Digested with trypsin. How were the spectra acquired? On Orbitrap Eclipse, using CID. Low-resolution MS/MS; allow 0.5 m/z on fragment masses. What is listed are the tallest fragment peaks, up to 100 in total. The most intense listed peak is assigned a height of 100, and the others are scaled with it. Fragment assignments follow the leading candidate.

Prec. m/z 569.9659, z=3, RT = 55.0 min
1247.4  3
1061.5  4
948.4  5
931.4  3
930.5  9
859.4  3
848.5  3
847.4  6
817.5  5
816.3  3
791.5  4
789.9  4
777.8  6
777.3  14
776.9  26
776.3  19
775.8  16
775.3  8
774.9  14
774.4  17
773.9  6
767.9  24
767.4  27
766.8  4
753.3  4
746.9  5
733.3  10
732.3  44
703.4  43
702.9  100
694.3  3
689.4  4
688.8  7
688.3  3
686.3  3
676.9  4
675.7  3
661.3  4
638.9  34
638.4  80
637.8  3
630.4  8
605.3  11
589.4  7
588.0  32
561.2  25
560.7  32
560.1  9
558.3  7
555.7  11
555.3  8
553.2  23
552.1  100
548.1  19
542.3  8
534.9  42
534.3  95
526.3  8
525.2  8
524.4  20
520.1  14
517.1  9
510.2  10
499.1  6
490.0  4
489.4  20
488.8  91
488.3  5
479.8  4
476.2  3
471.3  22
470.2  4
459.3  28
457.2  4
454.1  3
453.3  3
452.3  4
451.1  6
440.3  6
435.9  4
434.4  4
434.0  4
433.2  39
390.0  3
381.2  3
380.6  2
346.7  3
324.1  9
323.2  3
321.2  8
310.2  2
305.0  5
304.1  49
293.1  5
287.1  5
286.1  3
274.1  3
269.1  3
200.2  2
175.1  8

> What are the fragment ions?
175.1 (y1 +R), 304.1 (y2 +E), 433.2 (y3 +E), 548.1 (y4 +D), 661.3 (y5 +L), 732.3 (y6 +A), 847.4 (y7 +D), 948.4 (y8 +T), 1061.5 (y9 +L), 1247.4 (y11 +GE), 324.1 (b3^2 +[TMTpro]-RGE), 488.8 (b6^2 +LTD), 524.4 (b7^2 +A), 638.4 (b9^2 +LD), 702.9 (b10^2 +E), 767.4 (b11^2 +E), 286.1 (y2-18), 434.0 (y3 13C), 733.3 (y6 13C), 848.5 (y7 13C)

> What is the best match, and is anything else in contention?
1. [TMTpro]-RGELTDALDEER - 0.99

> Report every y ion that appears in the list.
y1, y2, y3, y4, y5, y6, y7, y8, y9 and y11.

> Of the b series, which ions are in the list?
b3, b6, b7, b9, b10 and b11.

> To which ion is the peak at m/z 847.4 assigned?
The signal at m/z 847.4 corresponds to y7, namely the last 7 residues (DALDEER), charge 1+.

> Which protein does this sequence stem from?
Type ISP restriction-modification enzyme LLaBIII C-terminal specificity domain-containing protein (KY5_1583, A0A291Q4F3), residues 353 to 364.